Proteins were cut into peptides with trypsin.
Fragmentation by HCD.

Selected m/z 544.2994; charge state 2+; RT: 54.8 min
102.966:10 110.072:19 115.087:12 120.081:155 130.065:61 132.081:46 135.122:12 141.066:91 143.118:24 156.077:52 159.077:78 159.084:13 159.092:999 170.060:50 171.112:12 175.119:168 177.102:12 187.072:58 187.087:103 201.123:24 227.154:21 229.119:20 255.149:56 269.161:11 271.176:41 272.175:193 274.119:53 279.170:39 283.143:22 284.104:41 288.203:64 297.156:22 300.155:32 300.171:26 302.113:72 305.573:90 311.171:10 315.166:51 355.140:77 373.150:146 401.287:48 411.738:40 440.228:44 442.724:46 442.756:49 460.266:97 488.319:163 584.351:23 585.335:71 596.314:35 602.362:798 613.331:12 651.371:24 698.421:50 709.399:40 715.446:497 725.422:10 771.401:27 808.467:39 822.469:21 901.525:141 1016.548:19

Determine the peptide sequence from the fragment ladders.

Precursor record: m/z 544.2994 | charge 2+ | neutral mass 1086.584 Da.

From a start of water plus a proton (19.018), the y ions read from the C-terminal end:
y1 175.119: +156.101 = R
y2 288.203: +113.084 = L/I
y3 401.287: +113.084 = L/I
y4 488.319: +87.032 = S
y5 602.362: +114.043 = N
y6 715.446: +113.084 = L/I
y7 901.525: +186.079 = W
y8 1016.548: +115.023 = D
Gap from the last y ion to MH+: 71.04 = A

Stepping through the b ions from the N-terminus, beginning from a proton (1.007):
b? 187.072: +186.065 = possibly W, or A + D, or E + G
b? 373.150: +186.078 = W

The matched peptide reads ADWINSIIR and has a calculated mass of 1086.582 Da. These steps cannot tell L from I.

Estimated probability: 0.99
What each peak is:
- a2, 159.077
- imm W, 159.092
- y1, 175.119
- b2, 187.072
- internal SI, 201.123
- y2-17, 271.176
- internal WI-28, 272.175
- internal DW-28, 274.119
- y2, 288.203
- internal INS-18, 297.156
- internal WI, 300.171
- internal DW, 302.113
- internal INS, 315.166
- b3-18, 355.140
- b3, 373.150
- y3, 401.287
- y7-17^2, 442.756
- y4, 488.319
- y5-18, 584.351
- y5-17, 585.335
- y5, 602.362
- y6-17, 698.421
- y6, 715.446
- y7, 901.525
- y8, 1016.548